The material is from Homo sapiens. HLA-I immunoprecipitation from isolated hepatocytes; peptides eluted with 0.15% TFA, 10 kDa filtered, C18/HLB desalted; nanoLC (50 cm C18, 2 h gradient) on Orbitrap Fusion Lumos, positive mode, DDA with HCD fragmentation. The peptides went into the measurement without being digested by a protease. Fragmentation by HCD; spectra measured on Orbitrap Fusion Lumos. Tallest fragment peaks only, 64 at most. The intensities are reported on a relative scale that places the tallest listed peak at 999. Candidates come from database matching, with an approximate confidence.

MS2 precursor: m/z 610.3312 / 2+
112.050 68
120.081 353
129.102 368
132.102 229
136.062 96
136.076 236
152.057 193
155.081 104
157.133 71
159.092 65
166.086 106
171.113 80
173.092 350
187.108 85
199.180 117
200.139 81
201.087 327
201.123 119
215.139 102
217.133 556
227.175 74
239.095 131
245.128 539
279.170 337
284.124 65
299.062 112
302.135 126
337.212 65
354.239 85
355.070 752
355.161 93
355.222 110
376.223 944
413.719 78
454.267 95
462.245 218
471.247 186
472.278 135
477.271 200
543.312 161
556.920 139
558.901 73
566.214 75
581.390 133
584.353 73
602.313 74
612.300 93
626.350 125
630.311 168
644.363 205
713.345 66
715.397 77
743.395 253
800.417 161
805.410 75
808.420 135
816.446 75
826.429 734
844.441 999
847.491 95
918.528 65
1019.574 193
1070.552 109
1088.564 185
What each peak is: 120.081 imm F, 132.102 y1, 173.092 a2, 200.139 internal-AK, 201.087 b2, 215.139 internal-LT, 217.133 internal-PF-CO, 245.128 internal-PF, 279.170 y2, 284.124 b3-H2O, 302.135 b3, 355.161 b4-H2O, 376.223 y3, 413.719 b8-H2O^2, 462.245 b9-H2O^2, 471.247 b9^2, 472.278 internal-KELT, 477.271 y4, 602.313 a6, 612.300 b6-H2O, 630.311 b6, 715.397 a7, 743.395 b7, 816.446 a8, 826.429 b8-H2O, 844.441 b8, 847.491 y7, 918.528 y8, 1019.574 y9, 1070.552 b10-H2O, 1088.564 b10
ID: AETAKELTPFL
Confidence: 99%
Other contenders: none in contention
Elemental formula: C56H90N12O18; Monoisotopic mass: 1218.6496 Da; Precursor error: -1.4 ppm; Intensity explained: 64%; Backbone bonds with an ion: 8 of 10; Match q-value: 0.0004; Stretches of unproven order: A1-E2, K5-E6